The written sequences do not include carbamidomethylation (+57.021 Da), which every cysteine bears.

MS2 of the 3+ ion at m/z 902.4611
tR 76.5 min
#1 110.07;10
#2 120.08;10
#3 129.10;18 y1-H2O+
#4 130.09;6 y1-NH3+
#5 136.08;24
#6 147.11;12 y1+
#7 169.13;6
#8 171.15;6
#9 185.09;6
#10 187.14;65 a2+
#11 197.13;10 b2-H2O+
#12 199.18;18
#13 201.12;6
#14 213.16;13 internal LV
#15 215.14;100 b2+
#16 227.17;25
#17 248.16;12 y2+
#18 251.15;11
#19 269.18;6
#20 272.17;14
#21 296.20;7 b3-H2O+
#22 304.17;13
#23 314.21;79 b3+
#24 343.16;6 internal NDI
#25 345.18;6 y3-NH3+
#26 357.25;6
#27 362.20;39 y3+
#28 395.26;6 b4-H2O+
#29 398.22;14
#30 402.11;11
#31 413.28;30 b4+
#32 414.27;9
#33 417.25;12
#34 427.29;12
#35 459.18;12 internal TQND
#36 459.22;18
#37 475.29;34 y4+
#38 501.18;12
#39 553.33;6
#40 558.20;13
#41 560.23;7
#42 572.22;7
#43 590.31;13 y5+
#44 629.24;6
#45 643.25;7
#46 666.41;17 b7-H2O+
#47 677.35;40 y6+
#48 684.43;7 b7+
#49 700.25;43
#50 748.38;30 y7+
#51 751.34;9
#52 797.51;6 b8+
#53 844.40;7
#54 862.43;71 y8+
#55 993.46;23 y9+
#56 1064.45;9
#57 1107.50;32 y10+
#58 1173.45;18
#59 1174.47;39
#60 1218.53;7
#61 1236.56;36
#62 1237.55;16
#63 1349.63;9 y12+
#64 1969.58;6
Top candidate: TLVVLTGITTQNDIENMNASDINTK
Est. probability: 0.99
Modified residues: none
Calculated mass: 2704.3589 Da
Mass error: +0.9 ppm
Explained intensity: 59%
Bond coverage: 16 of 24
Source protein: Glycerol-3-phosphate phosphatase (410071, A0A7M7R7R6)
Location: 261-285
Organism: Apis mellifera
Measured neutral mass: 2704.361 Da

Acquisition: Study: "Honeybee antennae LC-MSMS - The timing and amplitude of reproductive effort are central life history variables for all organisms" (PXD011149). The origin of the sample is Apis mellifera. For digestion, trypsin was used. Mass spectrometer: Q Exactive.